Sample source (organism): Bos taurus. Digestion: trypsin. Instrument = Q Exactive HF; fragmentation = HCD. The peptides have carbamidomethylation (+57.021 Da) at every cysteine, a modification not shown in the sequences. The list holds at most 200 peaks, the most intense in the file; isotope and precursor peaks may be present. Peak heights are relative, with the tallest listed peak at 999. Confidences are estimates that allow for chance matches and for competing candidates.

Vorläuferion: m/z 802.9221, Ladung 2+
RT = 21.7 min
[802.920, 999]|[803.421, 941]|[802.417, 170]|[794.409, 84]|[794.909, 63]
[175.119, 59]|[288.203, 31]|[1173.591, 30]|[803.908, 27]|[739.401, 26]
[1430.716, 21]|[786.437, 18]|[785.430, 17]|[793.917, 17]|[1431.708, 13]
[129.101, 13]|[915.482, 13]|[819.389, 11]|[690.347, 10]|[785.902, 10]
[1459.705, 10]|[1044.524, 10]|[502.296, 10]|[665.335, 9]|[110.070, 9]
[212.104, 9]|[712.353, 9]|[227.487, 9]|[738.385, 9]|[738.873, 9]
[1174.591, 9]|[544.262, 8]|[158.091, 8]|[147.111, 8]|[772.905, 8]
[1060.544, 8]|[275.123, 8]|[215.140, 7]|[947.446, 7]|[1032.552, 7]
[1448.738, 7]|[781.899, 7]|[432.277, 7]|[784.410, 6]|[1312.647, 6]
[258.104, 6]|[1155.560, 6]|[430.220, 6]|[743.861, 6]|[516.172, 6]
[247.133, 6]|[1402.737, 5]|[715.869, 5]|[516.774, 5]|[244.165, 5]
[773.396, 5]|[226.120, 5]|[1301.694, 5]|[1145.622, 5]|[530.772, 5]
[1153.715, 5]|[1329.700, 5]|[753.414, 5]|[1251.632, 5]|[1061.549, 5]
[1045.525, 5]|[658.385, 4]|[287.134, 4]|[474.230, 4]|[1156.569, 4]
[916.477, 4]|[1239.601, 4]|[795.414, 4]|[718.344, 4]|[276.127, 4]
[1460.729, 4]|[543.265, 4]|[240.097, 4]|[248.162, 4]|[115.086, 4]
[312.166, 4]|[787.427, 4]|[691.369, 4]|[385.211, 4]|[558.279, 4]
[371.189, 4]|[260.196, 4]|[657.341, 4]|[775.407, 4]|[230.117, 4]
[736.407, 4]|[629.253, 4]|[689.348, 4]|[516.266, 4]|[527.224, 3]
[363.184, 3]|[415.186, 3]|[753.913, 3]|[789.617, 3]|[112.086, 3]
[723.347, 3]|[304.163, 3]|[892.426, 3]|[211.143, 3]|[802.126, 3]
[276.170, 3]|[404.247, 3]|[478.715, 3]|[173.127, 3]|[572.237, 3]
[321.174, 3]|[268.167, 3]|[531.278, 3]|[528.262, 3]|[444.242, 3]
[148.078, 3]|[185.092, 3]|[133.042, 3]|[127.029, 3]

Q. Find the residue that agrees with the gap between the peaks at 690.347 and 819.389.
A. Between the peaks lies a gap of 129.042, matching glutamate (E), for which the residue mass is 129.043.

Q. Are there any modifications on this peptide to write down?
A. None to report.

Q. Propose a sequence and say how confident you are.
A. KFREEEQLLQER
How sure: secure, 99%
Alternatives: none in contention

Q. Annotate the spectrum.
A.
112.086  immonium R-NH3
158.091  y1-NH3
175.119  y1
276.170  b2
287.134  y2-NH3
304.163  y2
371.189  internal EQL
385.211  y6-NH3^2+
415.186  y3-NH3
432.277  b3
474.230  b7^2+
530.772  b8^2+
531.278  b8^2+ isotope
658.385  y5
665.335  y10^2+
690.347  b5
715.869  b11^2+
738.873  y11^2+
786.437  y6
793.917  precursor-H2O^2+
794.409  precursor-NH3^2+
794.909  precursor-NH3^2+ isotope
795.414  precursor-NH3^2+ 2nd isotope
802.920  precursor^2+
803.421  precursor^2+ isotope
819.389  b6
915.482  y7
916.477  y7 isotope
947.446  b7
1044.524  y8
1045.525  y8 isotope
1060.544  b8
1061.549  b8 isotope
1155.560  y9-H2O
1156.569  y9-H2O isotope
1173.591  y9
1174.591  y9 isotope
1301.694  b10
1312.647  y10-NH3
1329.700  y10
1430.716  b11
1431.708  b11 isotope
1459.705  y11-NH3

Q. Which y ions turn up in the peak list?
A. y1, y2, y5, y6, y7, y8, y9, y10 and y11.